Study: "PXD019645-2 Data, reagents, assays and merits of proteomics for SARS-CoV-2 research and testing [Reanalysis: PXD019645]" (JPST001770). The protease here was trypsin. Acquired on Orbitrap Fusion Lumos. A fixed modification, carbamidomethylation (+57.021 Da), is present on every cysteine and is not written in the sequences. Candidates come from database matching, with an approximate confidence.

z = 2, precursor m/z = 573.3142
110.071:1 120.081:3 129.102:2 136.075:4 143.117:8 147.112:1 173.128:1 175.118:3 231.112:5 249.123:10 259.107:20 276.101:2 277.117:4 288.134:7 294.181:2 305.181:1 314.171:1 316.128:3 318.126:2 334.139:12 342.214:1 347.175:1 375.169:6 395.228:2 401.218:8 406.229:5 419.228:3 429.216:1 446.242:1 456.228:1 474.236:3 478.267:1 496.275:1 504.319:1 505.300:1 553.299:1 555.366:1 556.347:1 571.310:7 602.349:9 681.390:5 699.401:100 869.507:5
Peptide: EFGIPPVTTGK
Probability: 99%
Mods: none | Molecular formula: C53H84N12O16 | Calculated mass: 1144.6128 Da | Error: +0.9 ppm | Matched intensity: 73% | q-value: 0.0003 | Observed mass: 1144.614 Da | Residues whose order the peaks leave open: E1-F2, T9-G10
Peak labels:
147.112	y1
305.181	y3
406.229	y4
505.300	y5
602.349	y6
699.401	y7
869.507	y9
277.117	b2
334.139	b3
129.102	y1-H2O
681.390	y7-H2O
259.107	b2-H2O
316.128	b3-H2O
429.216	b4-H2O
249.123	a2
294.181	internal PPV
395.228	internal PPVT
496.275	internal PPVTT
553.299	internal PPVTTG
120.081	imm. F